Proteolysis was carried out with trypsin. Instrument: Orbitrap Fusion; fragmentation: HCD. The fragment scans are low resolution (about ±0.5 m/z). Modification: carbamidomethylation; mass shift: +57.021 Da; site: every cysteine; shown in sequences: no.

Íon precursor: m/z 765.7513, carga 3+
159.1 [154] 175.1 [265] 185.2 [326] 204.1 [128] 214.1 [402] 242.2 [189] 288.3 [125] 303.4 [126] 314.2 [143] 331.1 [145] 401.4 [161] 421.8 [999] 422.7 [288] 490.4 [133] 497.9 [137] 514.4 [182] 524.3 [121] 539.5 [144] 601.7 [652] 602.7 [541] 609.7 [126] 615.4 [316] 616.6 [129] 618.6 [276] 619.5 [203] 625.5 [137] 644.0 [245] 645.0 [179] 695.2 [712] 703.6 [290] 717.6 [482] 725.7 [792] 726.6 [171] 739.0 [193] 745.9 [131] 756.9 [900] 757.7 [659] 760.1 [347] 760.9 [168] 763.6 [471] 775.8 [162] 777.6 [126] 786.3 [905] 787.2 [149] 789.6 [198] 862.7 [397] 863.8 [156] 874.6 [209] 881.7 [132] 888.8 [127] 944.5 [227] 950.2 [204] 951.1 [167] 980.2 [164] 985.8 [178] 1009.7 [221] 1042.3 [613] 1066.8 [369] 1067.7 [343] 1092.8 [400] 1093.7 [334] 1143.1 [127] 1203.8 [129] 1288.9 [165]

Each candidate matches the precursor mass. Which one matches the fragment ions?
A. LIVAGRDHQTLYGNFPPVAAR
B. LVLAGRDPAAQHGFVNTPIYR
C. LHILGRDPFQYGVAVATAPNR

Choice B (LVLAGRDPAAQHGFVNTPIYR). Match counts for b and y ions: 10 for A, 17 for B and 3 for C.

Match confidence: 99%
Fragment assignments: [(786.3, "y14^2+"), (725.7, "b7"), (695.2, "y19^3+"), (1042.3, "y19^2+"), (717.6, "b14^2+"), (763.6, "y6"), (1092.8, "b11"), (862.7, "y7"), (1066.8, "y9"), (760.1, "p-H2O^3+"), (1093.7, "b11 isotope"), (185.2, "a2"), (644.0, "b13^2+"), (1009.7, "y8"), (874.6, "b17^2+"), (950.2, "y17^2+"), (985.8, "y18^2+"), (726.6, "b7 isotope"), (863.8, "y7 isotope"), (1203.8, "y10")]